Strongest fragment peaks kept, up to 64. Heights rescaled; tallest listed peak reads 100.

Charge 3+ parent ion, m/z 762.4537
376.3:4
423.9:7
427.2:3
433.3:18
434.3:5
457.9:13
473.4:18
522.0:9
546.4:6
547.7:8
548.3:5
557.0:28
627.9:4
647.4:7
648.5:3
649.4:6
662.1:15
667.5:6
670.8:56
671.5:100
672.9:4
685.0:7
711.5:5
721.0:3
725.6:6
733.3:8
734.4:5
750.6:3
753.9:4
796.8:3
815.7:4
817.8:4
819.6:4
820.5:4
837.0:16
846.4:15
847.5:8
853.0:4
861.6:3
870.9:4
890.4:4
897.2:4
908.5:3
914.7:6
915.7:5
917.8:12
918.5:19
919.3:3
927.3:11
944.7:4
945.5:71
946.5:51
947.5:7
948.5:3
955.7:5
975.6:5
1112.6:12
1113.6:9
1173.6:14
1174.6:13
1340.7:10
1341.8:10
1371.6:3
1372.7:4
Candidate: [TMT6plex]-GIS[Formyl]AFLVPMPTPGLTLGK[TMT6plex]
Confidence: 0.85
PTMs: a TMT 6/10/11-plex tag on the N-terminus, formylation on S3 and a TMT 6/10/11-plex tag on K18; Chemical formula: C101[13C]8H179N21[15N]2O27S; Calculated monoisotopic mass: 2284.3271 Da; Matched intensity: 60%; Cleavages seen: 10 of 17; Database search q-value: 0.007; Observed mass: 2284.339 Da
Fragment annotation: y1 at 376.3; y2 at 433.3; y3 at 546.4; y4 at 647.4; y7 at 914.7; y7 2+ at 457.9; y9 at 1112.6; y9 2+ at 557.0; y11 at 1340.7; y11 2+ at 670.8; b5 at 733.3; b6 at 846.4; b7 at 945.5; b7 2+ at 473.4; b8 2+ at 522.0; b9 at 1173.6; b11 at 1371.6; b16 2+ at 927.3; b17 2+ at 955.7; b16-H2O 2+ or b16-NH3 2+ at 918.5; y2 isotope at 434.3; y4 isotope at 648.5; b6 isotope at 847.5; b7 isotope at 946.5; y9 isotope at 1113.6; b9 isotope at 1174.6; y11 isotope at 1341.8

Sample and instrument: In terms of species, the sample is from Mus musculus. Peptides were produced with trypsin as the protease. Instrument and fragmentation method: LTQ Orbitrap Velos, CID. Fragment tolerance: 0.5 m/z.